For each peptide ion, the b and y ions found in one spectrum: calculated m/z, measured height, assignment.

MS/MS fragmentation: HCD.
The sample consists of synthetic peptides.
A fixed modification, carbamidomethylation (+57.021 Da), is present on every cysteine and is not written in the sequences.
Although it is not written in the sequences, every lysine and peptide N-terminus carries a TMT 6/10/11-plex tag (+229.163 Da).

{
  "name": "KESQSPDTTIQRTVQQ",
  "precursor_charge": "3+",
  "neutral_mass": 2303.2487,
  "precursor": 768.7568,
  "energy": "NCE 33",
  "Mz": [147.076, 275.135, 358.739, 402.255, 466.284, 509.800, 615.840, 631.352, 643.839, 666.364, 716.888, 759.411, 773.430, 837.459, 872.495, 931.561, 973.543, 1015.568, 1018.593, 1074.590, 1079.597, 1286.670],
  "rel": [176, 118, 235, 118, 529, 940, 999, 59, 118, 176, 235, 235, 176, 59, 118, 59, 59, 118, 118, 588, 118, 235],
  "assignment": ["y(1)", "y(2)", "b(2)^2", "b(3)^2", "b(4)^2", "b(5)^2", "b(7)^2", "y(5)", "y(11)^2", "b(8)^2", "b(9)^2", "y(6)", "b(10)^2", "b(11)^2", "y(7)", "b(4)", "y(8)", "b(14)^2", "b(5)", "y(9)", "b(15)^2", "y(11)"]
}

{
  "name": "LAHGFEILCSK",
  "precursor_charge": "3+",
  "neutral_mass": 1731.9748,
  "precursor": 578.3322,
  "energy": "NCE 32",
  "Mz": [276.179, 304.690, 312.173, 343.254, 368.715, 376.276, 378.224, 414.291, 442.745, 463.308, 499.287, 551.350, 555.829, 608.372, 623.338, 736.422, 755.440, 849.507, 884.483, 978.549, 997.567, 1110.651],
  "rel": [70, 220, 60, 20, 20, 100, 140, 60, 999, 290, 300, 80, 40, 60, 559, 320, 30, 70, 100, 30, 40, 20],
  "assignment": ["b(3)^2", "b(4)^2", "y(3)^2", "b(1)", "y(4)^2", "y(1)", "b(5)^2", "b(2)", "b(6)^2", "y(2)", "b(7)^2", "b(3)", "b(8)^2", "b(4)", "y(3)", "y(4)", "b(5)", "y(5)", "b(6)", "y(6)", "b(7)", "b(8)"]
}

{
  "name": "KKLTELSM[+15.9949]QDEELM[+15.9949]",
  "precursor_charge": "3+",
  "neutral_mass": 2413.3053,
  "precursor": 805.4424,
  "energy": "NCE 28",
  "Mz": [166.053, 279.137, 294.218, 408.180, 472.847, 529.389, 537.222, 579.913, 587.428, 644.434, 700.976, 744.492, 818.010, 882.039, 939.552, 1004.074, 1068.595, 1125.137],
  "rel": [999, 697, 13, 26, 13, 26, 13, 53, 26, 145, 158, 145, 171, 158, 302, 302, 960, 395],
  "assignment": ["y(1)", "y(2)", "b(1)^2", "y(3)", "b(2)^2", "b(3)^2", "y(4)", "b(4)^2", "b(1)", "b(5)^2", "b(6)^2", "b(7)^2", "b(8)^2", "b(9)^2", "b(10)^2", "b(11)^2", "b(12)^2", "b(13)^2"]
}

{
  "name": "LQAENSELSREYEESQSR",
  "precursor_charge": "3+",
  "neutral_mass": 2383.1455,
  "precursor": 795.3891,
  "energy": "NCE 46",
  "Mz": [175.119, 262.151, 343.254, 390.210, 471.313, 477.242, 542.350, 592.271, 606.284, 635.787, 671.393, 679.367, 692.329, 735.327, 743.889, 756.850, 785.435, 800.366, 825.420, 857.387, 872.468, 889.942, 898.390, 954.463, 1001.510, 1027.433, 1201.626],
  "rel": [859, 280, 859, 120, 999, 599, 559, 20, 310, 20, 529, 40, 40, 150, 30, 10, 300, 30, 10, 20, 160, 30, 260, 20, 180, 180, 30],
  "assignment": ["y(1)", "y(2)", "b(1)", "y(3)", "b(2)", "y(4)", "b(3)", "y(9)^2", "y(5)", "y(10)^2", "b(4)", "b(10)^2", "y(11)^2", "y(6)", "b(11)^2", "y(12)^2", "b(5)", "y(13)^2", "b(12)^2", "y(14)^2", "b(6)", "b(13)^2", "y(7)", "b(14)^2", "b(7)", "y(8)", "b(9)"]
}

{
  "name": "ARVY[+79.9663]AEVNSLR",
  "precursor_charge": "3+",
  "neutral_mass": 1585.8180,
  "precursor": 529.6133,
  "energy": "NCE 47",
  "Mz": [175.119, 229.158, 288.203, 301.207, 375.235, 400.207, 435.725, 489.278, 500.247, 549.781, 588.346, 606.802, 717.389, 788.426, 999.486],
  "rel": [999, 240, 90, 100, 60, 100, 140, 150, 450, 130, 160, 110, 80, 100, 80],
  "assignment": ["y(1)", "b(2)^2", "y(2)", "b(1)", "y(3)", "b(4)^2", "b(5)^2", "y(4)", "b(6)^2", "b(7)^2", "y(5)", "b(8)^2", "y(6)", "y(7)", "b(6)"]
}

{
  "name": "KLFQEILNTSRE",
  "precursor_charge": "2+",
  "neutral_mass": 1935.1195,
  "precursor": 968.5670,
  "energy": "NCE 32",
  "Mz": [304.162, 391.194, 492.241, 587.428, 609.387, 665.929, 700.512, 719.368, 722.950, 773.474, 816.990, 832.452, 847.581, 895.040, 961.495, 1089.553, 1104.682, 1217.766, 1236.622, 1330.850, 1349.706],
  "rel": [114, 159, 182, 931, 409, 386, 386, 272, 409, 250, 136, 545, 295, 999, 227, 227, 409, 204, 250, 182, 454],
  "assignment": ["y(2)", "y(3)", "y(4)", "b(1)", "b(6)^2", "b(7)^2", "b(2)", "y(6)", "b(8)^2", "b(9)^2", "b(10)^2", "y(7)", "b(3)", "b(11)^2", "y(8)", "y(9)", "b(5)", "b(6)", "y(10)", "b(7)", "y(11)"]
}

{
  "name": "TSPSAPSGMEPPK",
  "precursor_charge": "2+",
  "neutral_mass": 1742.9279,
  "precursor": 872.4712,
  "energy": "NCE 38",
  "Mz": [331.218, 376.276, 418.250, 473.328, 536.289, 570.381, 602.335, 673.372, 699.424, 830.464, 857.457, 887.486, 914.478, 974.518, 1045.519, 1071.571, 1142.608, 1174.561, 1326.693, 1413.724],
  "rel": [210, 480, 300, 240, 20, 999, 190, 290, 50, 20, 40, 40, 70, 20, 70, 130, 20, 160, 40, 10],
  "assignment": ["b(1)", "y(1)", "b(2)", "y(2)", "y(8)^2", "y(3)", "b(4)", "b(5)", "y(4)", "y(5)", "b(7)", "y(6)", "b(8)", "y(7)", "b(9)", "y(8)", "y(9)", "b(10)", "y(11)", "y(12)"]
}

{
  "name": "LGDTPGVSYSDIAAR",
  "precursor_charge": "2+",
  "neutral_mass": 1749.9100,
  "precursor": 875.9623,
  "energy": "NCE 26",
  "Mz": [175.119, 246.156, 317.193, 343.254, 400.276, 430.277, 515.303, 545.304, 568.291, 616.350, 770.425, 795.400, 869.493, 882.432, 956.525, 1038.521, 1119.588, 1135.574, 1206.620, 1236.622, 1321.647, 1351.649, 1408.670, 1434.731, 1505.769, 1576.806],
  "rel": [150, 10, 30, 260, 40, 400, 999, 10, 10, 250, 20, 10, 120, 60, 30, 40, 30, 230, 10, 639, 250, 20, 120, 30, 20, 70],
  "assignment": ["y(1)", "y(2)", "y(3)", "b(1)", "b(2)", "y(4)", "b(3)", "y(5)", "y(11)^2", "b(4)", "b(6)", "y(7)", "b(7)", "y(8)", "b(8)", "y(10)", "b(9)", "y(11)", "b(10)", "y(12)", "b(11)", "y(13)", "y(14)", "b(12)", "b(13)", "b(14)"]
}